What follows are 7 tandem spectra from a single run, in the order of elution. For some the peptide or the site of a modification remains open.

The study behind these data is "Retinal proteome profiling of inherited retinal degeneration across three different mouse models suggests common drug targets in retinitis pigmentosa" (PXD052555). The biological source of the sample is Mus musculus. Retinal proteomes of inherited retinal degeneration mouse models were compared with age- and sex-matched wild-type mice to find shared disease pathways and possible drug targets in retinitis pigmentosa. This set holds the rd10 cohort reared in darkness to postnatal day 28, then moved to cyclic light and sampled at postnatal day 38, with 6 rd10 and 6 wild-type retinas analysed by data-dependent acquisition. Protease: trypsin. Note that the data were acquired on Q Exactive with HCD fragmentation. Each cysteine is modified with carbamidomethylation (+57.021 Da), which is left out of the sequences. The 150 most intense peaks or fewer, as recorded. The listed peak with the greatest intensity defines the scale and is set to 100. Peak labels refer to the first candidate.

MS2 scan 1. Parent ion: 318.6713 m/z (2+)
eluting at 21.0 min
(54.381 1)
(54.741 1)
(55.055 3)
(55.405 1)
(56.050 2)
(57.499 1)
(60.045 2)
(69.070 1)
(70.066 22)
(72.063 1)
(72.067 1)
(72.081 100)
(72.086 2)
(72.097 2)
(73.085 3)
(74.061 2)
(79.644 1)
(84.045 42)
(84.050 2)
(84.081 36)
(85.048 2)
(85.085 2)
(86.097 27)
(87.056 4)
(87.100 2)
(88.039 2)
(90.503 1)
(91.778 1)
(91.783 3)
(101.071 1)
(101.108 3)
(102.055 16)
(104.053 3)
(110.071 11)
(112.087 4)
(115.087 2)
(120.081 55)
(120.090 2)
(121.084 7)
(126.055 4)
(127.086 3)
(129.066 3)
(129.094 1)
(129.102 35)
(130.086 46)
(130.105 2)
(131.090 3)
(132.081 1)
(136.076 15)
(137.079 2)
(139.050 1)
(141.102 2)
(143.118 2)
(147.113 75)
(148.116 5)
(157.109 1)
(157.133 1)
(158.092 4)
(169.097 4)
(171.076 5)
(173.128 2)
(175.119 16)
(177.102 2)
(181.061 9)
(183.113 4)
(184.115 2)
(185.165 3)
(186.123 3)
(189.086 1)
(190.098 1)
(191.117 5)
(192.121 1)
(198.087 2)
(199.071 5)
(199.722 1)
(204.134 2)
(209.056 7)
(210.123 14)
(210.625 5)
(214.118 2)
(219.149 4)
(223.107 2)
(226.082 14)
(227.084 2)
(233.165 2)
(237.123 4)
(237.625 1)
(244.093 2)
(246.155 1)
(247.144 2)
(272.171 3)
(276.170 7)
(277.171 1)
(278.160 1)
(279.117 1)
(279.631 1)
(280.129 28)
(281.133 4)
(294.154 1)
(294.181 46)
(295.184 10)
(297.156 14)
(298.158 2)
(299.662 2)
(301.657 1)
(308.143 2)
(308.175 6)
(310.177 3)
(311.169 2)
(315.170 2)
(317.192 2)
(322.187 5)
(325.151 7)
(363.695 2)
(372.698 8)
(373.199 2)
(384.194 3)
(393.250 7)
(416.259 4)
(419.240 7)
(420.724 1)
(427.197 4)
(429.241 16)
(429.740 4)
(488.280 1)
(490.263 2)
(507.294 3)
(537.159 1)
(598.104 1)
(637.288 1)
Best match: not identified
Measured neutral mass: 635.328 Da

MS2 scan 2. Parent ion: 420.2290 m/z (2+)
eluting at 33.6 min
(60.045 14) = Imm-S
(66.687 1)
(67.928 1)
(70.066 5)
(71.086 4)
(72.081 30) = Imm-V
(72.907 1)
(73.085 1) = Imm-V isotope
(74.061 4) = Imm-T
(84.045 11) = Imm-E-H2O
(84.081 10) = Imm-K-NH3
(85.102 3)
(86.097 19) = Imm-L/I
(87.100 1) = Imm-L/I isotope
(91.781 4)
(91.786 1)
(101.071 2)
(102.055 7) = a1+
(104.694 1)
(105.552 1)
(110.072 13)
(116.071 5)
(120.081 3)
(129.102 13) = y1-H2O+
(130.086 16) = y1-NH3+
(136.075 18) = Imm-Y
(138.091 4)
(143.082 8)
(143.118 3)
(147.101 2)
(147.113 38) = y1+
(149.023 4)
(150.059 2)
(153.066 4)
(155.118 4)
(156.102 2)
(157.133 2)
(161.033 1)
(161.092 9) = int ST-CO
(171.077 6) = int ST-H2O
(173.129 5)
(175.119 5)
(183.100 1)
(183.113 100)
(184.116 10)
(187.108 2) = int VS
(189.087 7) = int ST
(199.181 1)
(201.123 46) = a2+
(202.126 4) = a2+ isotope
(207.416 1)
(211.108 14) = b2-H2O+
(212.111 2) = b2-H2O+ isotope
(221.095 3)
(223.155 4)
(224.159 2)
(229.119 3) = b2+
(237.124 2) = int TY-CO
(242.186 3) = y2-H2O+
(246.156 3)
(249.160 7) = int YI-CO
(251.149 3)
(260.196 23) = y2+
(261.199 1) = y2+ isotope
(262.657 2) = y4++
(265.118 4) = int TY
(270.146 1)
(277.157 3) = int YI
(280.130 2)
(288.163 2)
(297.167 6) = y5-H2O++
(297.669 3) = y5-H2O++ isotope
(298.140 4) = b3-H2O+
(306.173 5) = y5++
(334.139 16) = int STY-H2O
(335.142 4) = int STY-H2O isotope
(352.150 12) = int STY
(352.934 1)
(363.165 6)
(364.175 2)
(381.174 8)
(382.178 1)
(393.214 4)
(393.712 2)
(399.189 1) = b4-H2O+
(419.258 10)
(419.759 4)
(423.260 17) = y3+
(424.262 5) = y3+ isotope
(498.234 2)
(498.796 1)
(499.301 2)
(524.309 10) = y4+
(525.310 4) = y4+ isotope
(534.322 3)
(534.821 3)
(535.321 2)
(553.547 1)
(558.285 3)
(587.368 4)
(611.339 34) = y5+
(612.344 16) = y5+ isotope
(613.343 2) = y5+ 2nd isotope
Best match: EVSTYIK
Conf.: fair, 75%
Measured neutral mass: 838.443 Da

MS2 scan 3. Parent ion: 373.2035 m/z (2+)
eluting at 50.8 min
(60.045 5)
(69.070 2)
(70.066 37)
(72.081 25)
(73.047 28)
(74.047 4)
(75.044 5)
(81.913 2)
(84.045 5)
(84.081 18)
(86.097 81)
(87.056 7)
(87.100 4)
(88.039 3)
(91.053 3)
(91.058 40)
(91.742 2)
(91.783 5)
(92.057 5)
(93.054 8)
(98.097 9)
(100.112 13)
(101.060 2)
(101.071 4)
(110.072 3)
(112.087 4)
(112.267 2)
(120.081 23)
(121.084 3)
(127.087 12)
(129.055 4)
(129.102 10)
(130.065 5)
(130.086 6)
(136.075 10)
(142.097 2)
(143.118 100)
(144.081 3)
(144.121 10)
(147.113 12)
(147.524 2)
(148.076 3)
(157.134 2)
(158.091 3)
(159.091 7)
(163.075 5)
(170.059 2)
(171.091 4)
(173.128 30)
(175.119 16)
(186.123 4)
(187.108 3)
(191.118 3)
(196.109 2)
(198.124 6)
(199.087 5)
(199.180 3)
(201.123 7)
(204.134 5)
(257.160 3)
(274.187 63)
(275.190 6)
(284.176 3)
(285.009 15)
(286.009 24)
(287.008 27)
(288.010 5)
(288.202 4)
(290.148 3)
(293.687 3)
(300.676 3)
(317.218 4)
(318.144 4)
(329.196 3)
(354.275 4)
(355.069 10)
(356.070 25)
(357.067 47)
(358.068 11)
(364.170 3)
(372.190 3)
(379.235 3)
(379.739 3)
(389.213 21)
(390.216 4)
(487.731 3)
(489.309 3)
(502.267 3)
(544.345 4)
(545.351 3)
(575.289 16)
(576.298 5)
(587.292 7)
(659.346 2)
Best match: unidentified
Measured neutral mass: 744.392 Da

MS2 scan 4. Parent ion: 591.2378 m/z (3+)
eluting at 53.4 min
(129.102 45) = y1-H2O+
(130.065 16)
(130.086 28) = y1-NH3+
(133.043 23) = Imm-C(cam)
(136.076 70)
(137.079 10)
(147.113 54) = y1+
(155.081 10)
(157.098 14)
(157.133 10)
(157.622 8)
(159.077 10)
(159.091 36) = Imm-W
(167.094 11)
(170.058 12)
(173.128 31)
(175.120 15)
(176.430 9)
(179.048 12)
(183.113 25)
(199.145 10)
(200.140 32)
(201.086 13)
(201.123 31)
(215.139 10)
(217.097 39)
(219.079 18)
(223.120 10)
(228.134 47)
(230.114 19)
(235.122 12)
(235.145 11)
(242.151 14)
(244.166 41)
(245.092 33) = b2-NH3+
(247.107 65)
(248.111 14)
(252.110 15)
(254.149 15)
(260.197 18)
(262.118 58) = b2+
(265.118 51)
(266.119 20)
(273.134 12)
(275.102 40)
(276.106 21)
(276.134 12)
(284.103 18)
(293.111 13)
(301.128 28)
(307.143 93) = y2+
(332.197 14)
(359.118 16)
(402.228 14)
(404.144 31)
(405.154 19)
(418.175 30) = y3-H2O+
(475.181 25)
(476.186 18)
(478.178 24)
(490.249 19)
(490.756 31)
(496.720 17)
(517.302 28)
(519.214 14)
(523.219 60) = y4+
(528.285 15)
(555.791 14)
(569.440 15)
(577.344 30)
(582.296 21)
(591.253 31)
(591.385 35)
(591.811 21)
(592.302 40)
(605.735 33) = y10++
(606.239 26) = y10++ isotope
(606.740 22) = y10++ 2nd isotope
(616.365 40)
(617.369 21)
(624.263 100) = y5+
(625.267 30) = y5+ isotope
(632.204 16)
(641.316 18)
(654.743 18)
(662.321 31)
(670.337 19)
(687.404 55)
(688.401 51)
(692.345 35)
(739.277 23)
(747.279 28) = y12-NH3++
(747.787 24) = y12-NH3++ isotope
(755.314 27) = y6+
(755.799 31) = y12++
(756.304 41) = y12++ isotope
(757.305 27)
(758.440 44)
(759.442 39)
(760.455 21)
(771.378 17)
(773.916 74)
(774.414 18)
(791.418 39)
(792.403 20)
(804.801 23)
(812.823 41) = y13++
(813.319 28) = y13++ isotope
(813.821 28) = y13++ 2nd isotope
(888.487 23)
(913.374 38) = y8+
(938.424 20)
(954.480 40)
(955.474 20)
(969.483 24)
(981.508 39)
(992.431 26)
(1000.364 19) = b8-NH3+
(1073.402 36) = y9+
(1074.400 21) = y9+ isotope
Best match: FNWNHCGTMTSECK
Conf.: firm, 99%
Molecular formula: C73H106N22O24S3; Theoretical neutral mass: 1770.6912 Da; Share of listed intensity explained: 32%; Cleavages seen: 10 of 13; Measured neutral mass: 1770.692 Da
Likely co-fragmented peptide: GAVYVSEELSK, 2+, precursor 591.31. Ions: 228.134 is b3+ | 692.345 is y6+ | 791.418 is y7+ | 954.480 is y8+

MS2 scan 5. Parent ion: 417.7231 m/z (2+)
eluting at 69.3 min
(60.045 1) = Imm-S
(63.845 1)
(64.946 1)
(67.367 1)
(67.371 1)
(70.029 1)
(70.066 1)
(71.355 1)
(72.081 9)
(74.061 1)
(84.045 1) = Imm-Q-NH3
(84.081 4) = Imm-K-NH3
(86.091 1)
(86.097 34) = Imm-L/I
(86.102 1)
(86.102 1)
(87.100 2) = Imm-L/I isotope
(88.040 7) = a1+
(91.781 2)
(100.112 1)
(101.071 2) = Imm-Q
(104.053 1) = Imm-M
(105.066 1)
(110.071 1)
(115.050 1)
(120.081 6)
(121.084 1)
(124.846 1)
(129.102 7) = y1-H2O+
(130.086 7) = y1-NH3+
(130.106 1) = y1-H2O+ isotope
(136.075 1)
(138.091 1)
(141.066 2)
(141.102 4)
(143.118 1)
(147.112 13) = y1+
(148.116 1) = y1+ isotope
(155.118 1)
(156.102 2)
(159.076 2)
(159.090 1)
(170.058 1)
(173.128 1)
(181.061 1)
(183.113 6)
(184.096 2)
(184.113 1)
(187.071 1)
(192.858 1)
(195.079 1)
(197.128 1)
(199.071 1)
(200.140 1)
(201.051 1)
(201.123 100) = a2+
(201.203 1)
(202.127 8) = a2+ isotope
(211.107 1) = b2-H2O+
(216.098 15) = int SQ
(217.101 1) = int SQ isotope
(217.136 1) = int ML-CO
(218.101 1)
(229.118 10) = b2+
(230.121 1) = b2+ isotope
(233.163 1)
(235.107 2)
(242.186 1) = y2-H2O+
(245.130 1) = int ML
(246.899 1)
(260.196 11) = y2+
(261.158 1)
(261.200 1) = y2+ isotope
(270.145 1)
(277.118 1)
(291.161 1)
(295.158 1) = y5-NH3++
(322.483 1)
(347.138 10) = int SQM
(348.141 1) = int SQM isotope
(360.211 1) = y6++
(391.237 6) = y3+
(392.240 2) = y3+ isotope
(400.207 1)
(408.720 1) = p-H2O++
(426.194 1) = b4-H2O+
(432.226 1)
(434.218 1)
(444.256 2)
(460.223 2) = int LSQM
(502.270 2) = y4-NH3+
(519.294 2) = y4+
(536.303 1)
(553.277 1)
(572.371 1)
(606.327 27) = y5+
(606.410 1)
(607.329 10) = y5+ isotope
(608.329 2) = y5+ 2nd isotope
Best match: DLSQMLK
Conf.: good, 90%
Molecular formula: C35H63N9O12S; Theoretical neutral mass: 833.4317 Da; Share of listed intensity explained: 79%; Cleavages seen: 6 of 6; Measured neutral mass: 833.432 Da

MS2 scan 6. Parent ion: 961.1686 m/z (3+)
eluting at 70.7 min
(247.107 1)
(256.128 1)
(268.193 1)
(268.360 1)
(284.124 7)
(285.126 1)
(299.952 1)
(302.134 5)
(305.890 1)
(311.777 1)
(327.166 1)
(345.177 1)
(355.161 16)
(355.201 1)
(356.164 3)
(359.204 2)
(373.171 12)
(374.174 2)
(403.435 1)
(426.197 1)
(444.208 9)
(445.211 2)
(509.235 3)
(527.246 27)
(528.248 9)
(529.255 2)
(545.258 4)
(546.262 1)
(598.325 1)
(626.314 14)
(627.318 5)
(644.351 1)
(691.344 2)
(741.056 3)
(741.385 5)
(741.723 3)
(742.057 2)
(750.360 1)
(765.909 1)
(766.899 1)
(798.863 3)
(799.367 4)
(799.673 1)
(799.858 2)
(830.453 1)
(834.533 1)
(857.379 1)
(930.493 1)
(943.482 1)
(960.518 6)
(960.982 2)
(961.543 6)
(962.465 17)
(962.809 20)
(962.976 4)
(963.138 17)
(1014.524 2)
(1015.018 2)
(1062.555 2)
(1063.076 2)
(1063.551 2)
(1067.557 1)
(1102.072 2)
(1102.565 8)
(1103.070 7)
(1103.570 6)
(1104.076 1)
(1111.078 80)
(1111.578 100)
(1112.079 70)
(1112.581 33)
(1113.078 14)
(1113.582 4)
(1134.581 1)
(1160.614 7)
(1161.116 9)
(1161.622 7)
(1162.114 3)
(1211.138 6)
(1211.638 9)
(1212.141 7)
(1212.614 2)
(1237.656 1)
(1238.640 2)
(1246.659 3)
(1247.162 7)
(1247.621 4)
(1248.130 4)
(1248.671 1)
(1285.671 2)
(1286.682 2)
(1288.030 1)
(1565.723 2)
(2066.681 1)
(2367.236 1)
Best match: unidentified
Measured neutral mass: 2880.484 Da

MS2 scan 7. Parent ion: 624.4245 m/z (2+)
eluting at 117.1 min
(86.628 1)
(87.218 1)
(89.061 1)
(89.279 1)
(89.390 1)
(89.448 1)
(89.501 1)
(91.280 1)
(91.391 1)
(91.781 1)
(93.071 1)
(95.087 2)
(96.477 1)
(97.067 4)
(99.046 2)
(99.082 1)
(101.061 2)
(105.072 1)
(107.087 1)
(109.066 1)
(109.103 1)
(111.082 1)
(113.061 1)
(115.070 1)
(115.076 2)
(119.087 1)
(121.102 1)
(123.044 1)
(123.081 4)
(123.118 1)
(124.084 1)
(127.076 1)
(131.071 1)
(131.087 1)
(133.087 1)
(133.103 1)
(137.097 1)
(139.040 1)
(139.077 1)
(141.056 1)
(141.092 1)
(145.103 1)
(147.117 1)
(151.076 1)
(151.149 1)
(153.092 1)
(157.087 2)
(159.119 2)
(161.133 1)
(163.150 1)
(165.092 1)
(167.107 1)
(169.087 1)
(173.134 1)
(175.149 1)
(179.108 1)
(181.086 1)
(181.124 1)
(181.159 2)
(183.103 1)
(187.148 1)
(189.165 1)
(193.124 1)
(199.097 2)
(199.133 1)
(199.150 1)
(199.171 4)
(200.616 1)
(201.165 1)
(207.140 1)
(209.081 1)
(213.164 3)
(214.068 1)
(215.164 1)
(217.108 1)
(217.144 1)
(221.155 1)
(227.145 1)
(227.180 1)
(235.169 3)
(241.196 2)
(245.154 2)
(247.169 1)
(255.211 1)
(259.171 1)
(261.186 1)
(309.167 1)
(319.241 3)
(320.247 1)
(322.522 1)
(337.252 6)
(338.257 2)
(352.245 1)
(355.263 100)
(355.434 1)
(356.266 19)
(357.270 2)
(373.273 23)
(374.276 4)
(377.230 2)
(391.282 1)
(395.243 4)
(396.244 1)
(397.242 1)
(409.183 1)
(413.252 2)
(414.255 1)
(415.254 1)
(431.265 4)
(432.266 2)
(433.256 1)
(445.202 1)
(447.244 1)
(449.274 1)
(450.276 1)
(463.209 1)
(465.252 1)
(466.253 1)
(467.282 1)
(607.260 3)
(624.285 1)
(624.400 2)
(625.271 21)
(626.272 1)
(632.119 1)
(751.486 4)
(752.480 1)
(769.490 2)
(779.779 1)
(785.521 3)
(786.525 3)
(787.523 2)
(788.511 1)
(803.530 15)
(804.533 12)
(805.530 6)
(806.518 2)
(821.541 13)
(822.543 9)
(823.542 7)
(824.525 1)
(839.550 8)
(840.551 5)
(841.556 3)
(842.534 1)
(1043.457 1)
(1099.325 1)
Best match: unidentified
Measured neutral mass: 1246.834 Da